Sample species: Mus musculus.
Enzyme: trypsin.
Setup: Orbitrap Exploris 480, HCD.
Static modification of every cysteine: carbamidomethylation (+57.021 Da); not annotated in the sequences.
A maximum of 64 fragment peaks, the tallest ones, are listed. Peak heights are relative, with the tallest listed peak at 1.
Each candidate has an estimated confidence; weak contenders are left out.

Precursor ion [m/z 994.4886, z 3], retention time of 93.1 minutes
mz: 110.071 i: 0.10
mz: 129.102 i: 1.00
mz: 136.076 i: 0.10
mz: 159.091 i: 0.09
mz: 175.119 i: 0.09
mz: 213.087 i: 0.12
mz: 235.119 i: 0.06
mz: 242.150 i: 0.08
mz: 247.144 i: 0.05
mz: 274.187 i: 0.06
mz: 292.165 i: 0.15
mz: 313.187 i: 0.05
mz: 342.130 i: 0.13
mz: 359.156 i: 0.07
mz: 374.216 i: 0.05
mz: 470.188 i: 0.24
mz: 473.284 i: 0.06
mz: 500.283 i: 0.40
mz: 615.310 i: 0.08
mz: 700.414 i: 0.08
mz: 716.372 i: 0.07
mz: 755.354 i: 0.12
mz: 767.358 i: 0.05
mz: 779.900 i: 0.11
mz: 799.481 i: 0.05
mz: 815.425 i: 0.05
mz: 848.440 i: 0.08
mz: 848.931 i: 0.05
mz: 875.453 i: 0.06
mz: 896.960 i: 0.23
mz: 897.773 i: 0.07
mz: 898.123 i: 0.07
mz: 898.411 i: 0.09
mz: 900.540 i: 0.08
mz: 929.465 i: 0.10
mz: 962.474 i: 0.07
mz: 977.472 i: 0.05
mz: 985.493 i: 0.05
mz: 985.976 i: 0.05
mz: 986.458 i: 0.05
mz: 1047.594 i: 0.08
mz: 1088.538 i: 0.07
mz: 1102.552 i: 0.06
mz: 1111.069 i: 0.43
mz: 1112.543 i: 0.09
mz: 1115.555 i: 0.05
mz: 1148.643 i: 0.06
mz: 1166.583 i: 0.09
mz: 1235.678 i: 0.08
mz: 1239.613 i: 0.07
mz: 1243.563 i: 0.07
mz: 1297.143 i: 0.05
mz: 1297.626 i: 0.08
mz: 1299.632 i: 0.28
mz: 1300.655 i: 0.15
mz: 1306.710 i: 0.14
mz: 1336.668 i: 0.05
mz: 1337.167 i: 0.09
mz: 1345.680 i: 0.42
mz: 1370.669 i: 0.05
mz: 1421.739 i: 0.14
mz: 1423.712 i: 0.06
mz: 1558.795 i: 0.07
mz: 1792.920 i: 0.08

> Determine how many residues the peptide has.
The peptide has 26 residues.

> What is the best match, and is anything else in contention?
1. YKPDEQPSLMPHHDASTFTVNIALNR: 0.99

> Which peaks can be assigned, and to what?
110.071 is immonium H, 136.076 is immonium Y, 175.119 is y1, 213.087 is int(PD), 235.119 is int(PH), 292.165 is b2, 342.130 is int(PDE), 470.188 is int(PDEQ), 473.284 is y4, 700.414 is y6, 779.900 is y14²⁺, 799.481 is y7, 848.440 is y15²⁺, 896.960 is y16²⁺, 900.540 is y8, 962.474 is y17²⁺, 1047.594 is y9, 1102.552 is y20-NH3²⁺, 1111.069 is y20²⁺, 1148.643 is y10, 1166.583 is y21-NH3²⁺, 1235.678 is y11, 1239.613 is y22²⁺, 1297.143 is y23²⁺, 1306.710 is y12, 1336.668 is y24-H2O²⁺, 1337.167 is y24-H2O²⁺ M+1, 1421.739 is y13, 1558.795 is y14, 1792.920 is y16
Probable second peptide in the scan: WNDNCPSWNTVDPEVR [z=2] - 274.187 is y2, 500.283 is y4, 615.310 is y5, 815.425 is y7, 929.465 is y8, 1115.555 is y9, 1299.632 is y11